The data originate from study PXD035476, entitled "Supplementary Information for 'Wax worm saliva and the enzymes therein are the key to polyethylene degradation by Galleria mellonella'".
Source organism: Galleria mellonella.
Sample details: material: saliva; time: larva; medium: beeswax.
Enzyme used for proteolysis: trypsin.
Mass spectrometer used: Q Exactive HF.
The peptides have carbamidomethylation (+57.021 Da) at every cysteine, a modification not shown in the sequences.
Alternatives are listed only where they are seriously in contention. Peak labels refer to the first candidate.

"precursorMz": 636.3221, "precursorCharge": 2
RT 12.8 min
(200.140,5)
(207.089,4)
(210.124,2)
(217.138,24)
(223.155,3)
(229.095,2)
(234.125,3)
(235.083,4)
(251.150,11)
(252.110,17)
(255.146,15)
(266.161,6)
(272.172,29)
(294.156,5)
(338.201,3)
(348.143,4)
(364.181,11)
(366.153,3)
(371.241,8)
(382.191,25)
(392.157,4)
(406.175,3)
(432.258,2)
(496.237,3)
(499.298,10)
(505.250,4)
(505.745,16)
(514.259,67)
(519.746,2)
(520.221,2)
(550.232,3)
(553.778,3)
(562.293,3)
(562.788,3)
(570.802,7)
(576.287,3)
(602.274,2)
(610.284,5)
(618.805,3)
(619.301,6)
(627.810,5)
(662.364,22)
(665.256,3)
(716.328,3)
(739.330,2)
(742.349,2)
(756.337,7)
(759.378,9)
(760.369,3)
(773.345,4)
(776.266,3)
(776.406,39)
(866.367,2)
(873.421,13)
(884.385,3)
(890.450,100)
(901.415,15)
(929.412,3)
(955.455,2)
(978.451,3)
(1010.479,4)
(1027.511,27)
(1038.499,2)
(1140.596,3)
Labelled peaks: 272.172 -> y2 +PR, 371.241 -> y3 +V, 499.298 -> y4 +Q, 662.364 -> y5 +Y, 776.406 -> y6 +N, 890.450 -> y7 +N, 1027.511 -> y8 +H, 514.259 -> y8^2, 1140.596 -> y9 +L, 570.802 -> y9^2, 382.191 -> b3 +MLH, 496.237 -> b4 +N, 610.284 -> b5 +N, 773.345 -> b6 +Y, 255.146 -> y2-NH3, 759.378 -> y6-NH3, 873.421 -> y7-NH3, 1010.479 -> y8-NH3, 505.745 -> y8-NH3^2, 562.293 -> y9-NH3^2, 364.181 -> b3-H2O, 884.385 -> b7-NH3, 217.138 -> a2, 627.810 -> precursor-NH3^2, 223.155 -> int(LH-CO), 229.095 -> int(NN), 251.150 -> int(LH), 252.110 -> int(HN), 366.153 -> int(HNN), 392.157 -> int(NNY), 406.175 -> int(NYQ), 520.221 -> int(NNYQ)
Potential peptides:
1. MLHNNYQVPR [very high, 99%]
Formula: C55H86N18O15S; Theoretical neutral mass: 1270.6241 Da; Precursor mass error: +4.4 ppm; Explained intensity: 80%; Measured neutral mass: 1270.630 Da; Specificity: one end was not made by the enzyme